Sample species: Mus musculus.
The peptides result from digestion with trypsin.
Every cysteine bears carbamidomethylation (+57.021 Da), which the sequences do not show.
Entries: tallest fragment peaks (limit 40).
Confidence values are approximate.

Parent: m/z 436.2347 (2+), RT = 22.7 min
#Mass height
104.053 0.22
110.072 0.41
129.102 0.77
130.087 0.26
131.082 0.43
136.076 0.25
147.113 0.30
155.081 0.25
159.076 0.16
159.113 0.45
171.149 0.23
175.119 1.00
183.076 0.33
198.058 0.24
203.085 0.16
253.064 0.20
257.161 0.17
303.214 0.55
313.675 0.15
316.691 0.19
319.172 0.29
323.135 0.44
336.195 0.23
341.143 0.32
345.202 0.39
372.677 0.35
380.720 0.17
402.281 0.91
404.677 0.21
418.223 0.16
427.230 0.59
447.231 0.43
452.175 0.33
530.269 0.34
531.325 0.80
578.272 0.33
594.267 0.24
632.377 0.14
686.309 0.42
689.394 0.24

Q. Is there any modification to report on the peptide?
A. Yes: cyclisation to pyroglutamate on the N-terminus.

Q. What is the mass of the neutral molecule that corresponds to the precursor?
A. With 1.00728 as the proton mass, (m/z − 1.00728) × 2 = 870.455 Da.

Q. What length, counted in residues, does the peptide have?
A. 8 residues long.

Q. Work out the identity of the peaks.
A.
175.119  y1
303.214  y2
402.281  y3
531.325  y4
632.377  y5
316.691  y5²⁺
689.394  y6
345.202  y6²⁺
380.720  y7²⁺
183.076  b2
341.143  b4
257.161  y4-H2O²⁺
336.195  y6-H2O²⁺
323.135  b4-H2O
452.175  b5-H2O
155.081  a2
427.230  p-H2O²⁺
131.082  int GT-CO
159.076  int GT

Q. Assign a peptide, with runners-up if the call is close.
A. (-17.03)-QAGTEVKR (prob. 0.99)

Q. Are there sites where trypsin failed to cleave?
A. Total missed: 1 (after K7).

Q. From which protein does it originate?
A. UBX domain-containing protein 4 (Ubxn4, Q8VCH8), residues 300 to 307.

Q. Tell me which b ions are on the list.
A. b2 and b4.